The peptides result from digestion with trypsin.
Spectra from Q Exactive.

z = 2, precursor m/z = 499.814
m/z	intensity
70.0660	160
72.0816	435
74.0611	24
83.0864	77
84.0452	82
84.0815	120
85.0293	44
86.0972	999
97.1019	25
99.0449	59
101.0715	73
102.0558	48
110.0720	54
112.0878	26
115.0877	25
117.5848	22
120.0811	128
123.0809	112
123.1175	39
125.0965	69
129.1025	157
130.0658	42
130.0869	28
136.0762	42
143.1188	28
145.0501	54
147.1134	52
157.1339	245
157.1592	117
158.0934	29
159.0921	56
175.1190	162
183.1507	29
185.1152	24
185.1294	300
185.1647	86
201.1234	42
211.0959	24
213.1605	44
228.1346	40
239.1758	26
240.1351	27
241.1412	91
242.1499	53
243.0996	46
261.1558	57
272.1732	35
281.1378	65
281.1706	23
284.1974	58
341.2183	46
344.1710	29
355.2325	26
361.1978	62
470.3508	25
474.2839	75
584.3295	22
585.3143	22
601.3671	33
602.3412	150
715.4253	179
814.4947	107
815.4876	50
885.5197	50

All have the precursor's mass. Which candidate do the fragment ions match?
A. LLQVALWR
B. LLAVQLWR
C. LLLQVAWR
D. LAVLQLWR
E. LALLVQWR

Choose D, LAVLQLWR. How many b and y ions match? 5 for A, 5 for B, 3 for C, 8 for D and 5 for E.

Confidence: very high
Assigned peaks: 175.12 = y1 +R; 361.20 = y2 +W; 474.28 = y3 +L; 602.34 = y4 +Q; 715.43 = y5 +L; 814.49 = y6 +V; 185.13 = b2 +LA; 284.20 = b3 +V; 158.09 = y1-NH3; 344.17 = y2-NH3; 584.33 = y4-H2O; 585.31 = y4-NH3; 157.13 = a2; 185.16 = VL-CO internal; 213.16 = VL internal; 242.15 = LQ internal; 341.22 = VLQ internal; 355.23 = LQL internal; 72.08 = Imm-V; 84.05 = Imm-Q-NH3; 86.10 = Imm-L/I; 101.07 = Imm-Q; 112.09 = Imm-R-NH3; 159.09 = Imm-W